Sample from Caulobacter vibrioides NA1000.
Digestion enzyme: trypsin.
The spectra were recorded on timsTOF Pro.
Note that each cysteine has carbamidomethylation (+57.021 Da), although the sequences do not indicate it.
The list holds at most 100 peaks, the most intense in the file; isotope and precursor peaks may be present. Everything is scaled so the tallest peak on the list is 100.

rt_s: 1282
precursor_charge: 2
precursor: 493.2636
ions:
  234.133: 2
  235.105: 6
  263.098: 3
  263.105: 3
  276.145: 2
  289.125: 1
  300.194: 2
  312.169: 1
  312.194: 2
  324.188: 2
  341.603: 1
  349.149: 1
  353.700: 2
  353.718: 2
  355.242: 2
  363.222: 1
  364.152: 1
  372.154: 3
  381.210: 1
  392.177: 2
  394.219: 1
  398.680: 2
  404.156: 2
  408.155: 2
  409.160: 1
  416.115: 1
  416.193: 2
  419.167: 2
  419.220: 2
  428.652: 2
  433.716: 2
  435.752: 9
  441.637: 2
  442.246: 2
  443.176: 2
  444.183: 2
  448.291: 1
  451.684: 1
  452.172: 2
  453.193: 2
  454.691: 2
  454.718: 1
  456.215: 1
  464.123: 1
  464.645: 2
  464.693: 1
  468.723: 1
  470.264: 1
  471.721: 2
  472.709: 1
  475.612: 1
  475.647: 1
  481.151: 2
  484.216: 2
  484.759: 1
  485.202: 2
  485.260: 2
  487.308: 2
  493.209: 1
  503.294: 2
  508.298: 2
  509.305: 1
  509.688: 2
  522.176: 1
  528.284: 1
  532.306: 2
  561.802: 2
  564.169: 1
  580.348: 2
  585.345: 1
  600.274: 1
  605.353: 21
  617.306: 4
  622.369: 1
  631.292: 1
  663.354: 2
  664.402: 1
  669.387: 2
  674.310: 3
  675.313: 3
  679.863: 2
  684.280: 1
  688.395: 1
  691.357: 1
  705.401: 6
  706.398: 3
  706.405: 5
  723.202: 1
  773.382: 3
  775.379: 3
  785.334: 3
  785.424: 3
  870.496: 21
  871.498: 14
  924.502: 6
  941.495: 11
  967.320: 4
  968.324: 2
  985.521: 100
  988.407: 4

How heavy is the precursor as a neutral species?
In daltons, 984.513, from (m/z − 1.00728) × 2.

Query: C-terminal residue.
Arginine (R)

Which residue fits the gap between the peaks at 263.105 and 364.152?
The two peaks differ by 101.047; this matches threonine (T), residue mass 101.048.

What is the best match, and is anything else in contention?
DFTPRPPR
Confidence: 0.95

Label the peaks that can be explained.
[(235.105, "a2"), (263.105, "b2"), (353.700, "y6-NH3++"), (364.152, "b3"), (435.752, "y7++"), (484.759, "p-NH3++"), (508.298, "y4-NH3"), (600.274, "b5-NH3"), (605.353, "y5-NH3"), (617.306, "b5"), (870.496, "y7"), (871.498, "y7 isotope"), (985.521, "p")]

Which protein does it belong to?
DEAD-box RNA helicase-like protein (CCNA_01546, A0A0H3C896), residues 556 to 563.

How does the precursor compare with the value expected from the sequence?
With a calculated m/z of 493.2643, the error comes to -1.5 ppm.